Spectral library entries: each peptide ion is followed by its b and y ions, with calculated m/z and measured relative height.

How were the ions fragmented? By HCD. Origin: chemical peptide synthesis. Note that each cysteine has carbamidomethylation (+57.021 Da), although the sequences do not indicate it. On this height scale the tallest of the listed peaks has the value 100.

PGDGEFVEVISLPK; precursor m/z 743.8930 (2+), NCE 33
147.113(22) <y1>
155.081(14) <b2>
244.166(100) <y2>
270.108(26) <b3>
327.130(12) <b4>
357.250(8) <y3>
444.282(15) <y4>
456.173(29) <b5>
557.366(9) <y5>
603.241(15) <b6>
656.434(8) <y6>
702.309(12) <b7>
785.477(13) <y7>
831.352(27) <b8>
884.545(15) <y8>
930.420(26) <b9>
1031.614(15) <y9>
1043.504(9) <b10>
1160.656(4) <y10>
1217.678(6) <y11>
1332.705(6) <y12>
1389.726(13) <y13>

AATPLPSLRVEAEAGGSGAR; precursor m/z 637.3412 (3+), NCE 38
143.081(9) <b2>
175.119(10) <y1>
244.129(4) <b3>
454.266(1) <b5>
504.252(7) <y6>
575.290(10) <y7>
636.836(3) <y13++>
680.352(5) <y14++>
704.332(3) <y8>
728.879(100) <y15++>
775.369(7) <y9>
785.421(12) <y16++>
833.947(46) <y17++>
884.471(4) <y18++>
904.412(6) <y10>
1003.480(7) <y11>

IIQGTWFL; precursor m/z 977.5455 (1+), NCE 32
227.175(84) <b2>
279.170(83) <y2>
355.234(100) <b3>
412.255(45) <b4>
465.250(38) <y3>
513.303(74) <b5>
699.382(30) <b6>
751.377(30) <y6>
846.451(38) <b7>
864.461(17) <y7>

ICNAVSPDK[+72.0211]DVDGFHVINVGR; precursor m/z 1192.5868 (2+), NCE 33
175.119(12) <y1>
232.140(22) <y2>
331.209(10) <y3>
445.252(37) <y4>
558.336(44) <y5>
657.404(25) <y6>
764.399(7) <y13++>
794.463(28) <y7>
821.913(4) <y14++>
870.439(21) <y15++>
913.955(17) <y16++>
941.532(5) <y8>
963.489(1) <y17++>
998.553(100) <y9>
1056.029(2) <y19++>
1113.580(26) <y10>
1212.648(29) <y11>
1327.675(23) <y12>
1527.791(25) <y13>
1642.818(8) <y14>
1739.871(60) <y15>
1826.903(51) <y16>
1925.972(9) <y17>
1997.009(2) <y18>

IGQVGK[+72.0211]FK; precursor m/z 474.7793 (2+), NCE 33
147.113(45) <y1>
171.113(26) <b2>
294.181(29) <y2>
299.171(26) <b3>
328.192(3) <b6++>
494.297(13) <y3>
551.319(69) <y4>
650.387(50) <y5>
778.446(12) <y6>
835.467(100) <y7>